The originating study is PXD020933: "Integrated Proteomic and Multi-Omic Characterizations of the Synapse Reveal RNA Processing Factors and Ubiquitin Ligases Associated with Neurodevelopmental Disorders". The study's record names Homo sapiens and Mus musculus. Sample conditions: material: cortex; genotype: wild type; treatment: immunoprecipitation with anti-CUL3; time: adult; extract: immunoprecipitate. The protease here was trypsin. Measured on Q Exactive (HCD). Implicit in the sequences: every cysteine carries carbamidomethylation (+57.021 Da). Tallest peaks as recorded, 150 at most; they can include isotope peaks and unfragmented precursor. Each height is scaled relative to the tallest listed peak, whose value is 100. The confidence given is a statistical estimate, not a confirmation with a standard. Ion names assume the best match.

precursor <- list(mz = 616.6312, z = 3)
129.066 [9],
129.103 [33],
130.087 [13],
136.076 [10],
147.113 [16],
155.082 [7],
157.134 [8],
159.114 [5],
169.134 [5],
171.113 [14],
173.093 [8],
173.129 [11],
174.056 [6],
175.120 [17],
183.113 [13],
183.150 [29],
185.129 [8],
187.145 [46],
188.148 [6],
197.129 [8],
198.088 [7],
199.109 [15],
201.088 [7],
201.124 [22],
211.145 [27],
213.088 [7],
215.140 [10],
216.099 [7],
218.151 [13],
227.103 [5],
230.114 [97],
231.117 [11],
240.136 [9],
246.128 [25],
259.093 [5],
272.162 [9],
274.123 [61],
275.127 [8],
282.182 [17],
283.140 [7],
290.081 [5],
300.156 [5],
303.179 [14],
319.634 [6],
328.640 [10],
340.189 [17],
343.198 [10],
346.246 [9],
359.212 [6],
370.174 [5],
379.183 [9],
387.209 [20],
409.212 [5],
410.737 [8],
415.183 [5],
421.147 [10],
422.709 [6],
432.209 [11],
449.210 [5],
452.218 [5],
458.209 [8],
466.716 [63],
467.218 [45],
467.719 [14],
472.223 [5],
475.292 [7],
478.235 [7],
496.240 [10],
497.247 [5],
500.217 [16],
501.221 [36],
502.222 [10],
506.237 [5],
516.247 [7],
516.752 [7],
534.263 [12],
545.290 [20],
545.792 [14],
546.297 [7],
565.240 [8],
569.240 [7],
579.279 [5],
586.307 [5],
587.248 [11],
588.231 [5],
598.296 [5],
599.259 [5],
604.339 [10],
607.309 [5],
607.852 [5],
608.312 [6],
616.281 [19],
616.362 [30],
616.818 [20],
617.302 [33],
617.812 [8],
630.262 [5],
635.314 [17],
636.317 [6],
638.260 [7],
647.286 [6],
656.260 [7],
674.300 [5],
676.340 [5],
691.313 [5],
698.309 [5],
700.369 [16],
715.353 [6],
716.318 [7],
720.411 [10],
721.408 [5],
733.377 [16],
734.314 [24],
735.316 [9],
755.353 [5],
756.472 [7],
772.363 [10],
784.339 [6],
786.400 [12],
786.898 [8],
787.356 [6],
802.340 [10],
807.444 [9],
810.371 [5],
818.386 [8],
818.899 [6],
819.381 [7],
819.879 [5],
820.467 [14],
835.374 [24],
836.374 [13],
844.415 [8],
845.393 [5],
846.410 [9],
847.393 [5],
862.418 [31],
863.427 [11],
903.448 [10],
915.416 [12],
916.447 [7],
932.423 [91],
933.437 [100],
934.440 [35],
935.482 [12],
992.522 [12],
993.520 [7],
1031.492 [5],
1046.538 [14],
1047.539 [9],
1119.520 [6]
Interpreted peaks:
147.113 → y1
218.151 → y2
346.246 → y3
475.292 → y4
604.339 → y5
733.377 → y6
862.418 → y7
933.437 → y8
1046.538 → y9
211.145 → b2
340.189 → b3
500.217 → b4
587.248 → b5
802.340 → b7
915.416 → b8
129.103 → y1-H2O
130.087 → y1-NH3
201.124 → y2-NH3
715.353 → y6-H2O
844.415 → y7-H2O
845.393 → y7-NH3
422.709 → y7-H2O++
579.279 → y10-NH3++
810.371 → y14-H2O++
569.240 → b5-H2O
656.260 → b6-H2O
784.339 → b7-H2O
183.150 → a2
472.223 → a4
863.427 → y7 iso1
934.440 → y8 iso1
1047.539 → y9 iso1
Top candidate: [Delta:H(2)C(2)]-IAECSSQLAEEEEKAK (90%)
Bond coverage: 13 of 15
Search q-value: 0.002
Measured neutral mass: 1846.872 Da
Residues whose order the peaks leave open: I1-A2, S6-Q7